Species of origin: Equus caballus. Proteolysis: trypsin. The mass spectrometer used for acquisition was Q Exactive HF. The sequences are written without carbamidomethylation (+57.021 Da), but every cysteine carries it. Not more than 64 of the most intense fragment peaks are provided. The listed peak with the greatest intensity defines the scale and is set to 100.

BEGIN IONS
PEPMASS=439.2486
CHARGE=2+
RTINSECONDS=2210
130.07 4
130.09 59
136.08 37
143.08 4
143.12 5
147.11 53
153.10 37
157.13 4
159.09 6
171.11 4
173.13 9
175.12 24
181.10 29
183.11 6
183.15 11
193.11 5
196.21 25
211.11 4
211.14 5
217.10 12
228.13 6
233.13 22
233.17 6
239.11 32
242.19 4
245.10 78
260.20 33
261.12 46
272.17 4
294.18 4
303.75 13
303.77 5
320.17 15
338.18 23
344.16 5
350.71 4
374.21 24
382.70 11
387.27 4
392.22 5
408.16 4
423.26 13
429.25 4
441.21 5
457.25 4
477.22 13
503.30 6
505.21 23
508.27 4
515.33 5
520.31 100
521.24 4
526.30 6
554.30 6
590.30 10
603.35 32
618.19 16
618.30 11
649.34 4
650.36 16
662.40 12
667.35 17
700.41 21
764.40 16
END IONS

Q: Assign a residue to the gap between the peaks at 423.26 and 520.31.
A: Spacing 97.05 -> proline (P), residue mass 97.05.

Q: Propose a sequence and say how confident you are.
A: LPM[Oxidation]PYLK
Assignment confidence: 99%

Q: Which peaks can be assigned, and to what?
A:
| m/z | ion |
|---|---|
| 130.09 | y1-NH3 |
| 136.08 | imm(Y) |
| 147.11 | y1 |
| 183.15 | a2 |
| 211.14 | b2 |
| 242.19 | y2-H2O |
| 260.20 | y2 |
| 294.18 | b3-CH4SO |
| 350.71 | y6-CH4SO(2+) |
| 374.21 | int PYL |
| 382.70 | y6(2+) |
| 408.16 | int M[Oxidation]PY |
| 423.26 | y3 |
| 505.21 | int PM[Oxidation]PY |
| 520.31 | y4 |
| 521.24 | int M[Oxidation]PYL |
| 554.30 | b5-CH4SO |
| 590.30 | a5 |
| 603.35 | y5-CH4SO |
| 618.30 | b5 |
| 667.35 | y5 |
| 700.41 | y6-CH4SO |
| 764.40 | y6 |

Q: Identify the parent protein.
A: Methanethiol oxidase (SELENBP1, F7CI32), residues 178 to 184; number of other genes with the same peptide: 1.

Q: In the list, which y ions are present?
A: y1, y2, y3, y4, y5 and y6.

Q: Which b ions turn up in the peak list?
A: b2 and b5.

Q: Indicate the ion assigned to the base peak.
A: m/z 520.31 is labelled y4, which refers to the last 4 residues (PYLK), charge 1+.